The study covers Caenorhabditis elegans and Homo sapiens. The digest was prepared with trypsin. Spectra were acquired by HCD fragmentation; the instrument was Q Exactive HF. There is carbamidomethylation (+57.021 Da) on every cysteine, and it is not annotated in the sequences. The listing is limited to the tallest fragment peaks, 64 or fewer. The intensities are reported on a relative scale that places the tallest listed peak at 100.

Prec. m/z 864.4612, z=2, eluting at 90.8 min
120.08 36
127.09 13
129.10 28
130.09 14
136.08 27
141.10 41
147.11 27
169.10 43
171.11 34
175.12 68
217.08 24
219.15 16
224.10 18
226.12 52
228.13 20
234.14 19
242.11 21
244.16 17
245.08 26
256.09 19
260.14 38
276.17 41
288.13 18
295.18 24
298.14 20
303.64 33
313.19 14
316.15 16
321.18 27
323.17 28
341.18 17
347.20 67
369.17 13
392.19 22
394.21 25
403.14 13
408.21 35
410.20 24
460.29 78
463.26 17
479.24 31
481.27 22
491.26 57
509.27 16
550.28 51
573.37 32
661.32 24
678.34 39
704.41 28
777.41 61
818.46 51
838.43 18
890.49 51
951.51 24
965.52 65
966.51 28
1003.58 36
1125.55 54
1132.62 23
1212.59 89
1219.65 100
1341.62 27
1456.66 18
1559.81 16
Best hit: PAGPSVSELIVQAASSSK (99%)
Precursor error: -1.3 ppm
Cleavages seen: 16 of 17
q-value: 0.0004
Observed mass: 1726.908 Da
Order taken from the database: P1-A2
Fragment annotation: 147.11 -> y1, 234.14 -> y2, 321.18 -> y3, 408.21 -> y4, 479.24 -> y5, 550.28 -> y6, 678.34 -> y7, 777.41 -> y8, 890.49 -> y9, 1003.58 -> y10, 1132.62 -> y11, 1219.65 -> y12, 1559.81 -> y16, 169.10 -> b2, 226.12 -> b3, 323.17 -> b4, 410.20 -> b5, 509.27 -> b6, 838.43 -> b9, 951.51 -> b10, 129.10 -> y1-H2O, 130.09 -> y1-NH3, 661.32 -> y7-NH3, 392.19 -> b5-H2O, 491.26 -> b6-H2O, 141.10 -> a2, 295.18 -> a4, 481.27 -> a6, 217.08 -> int SE, 224.10 -> int GPS-H2O, 228.13 -> int VQ, 242.11 -> int GPS, 298.14 -> int VSE-H2O, 316.15 -> int VSE, 341.18 -> int GPSV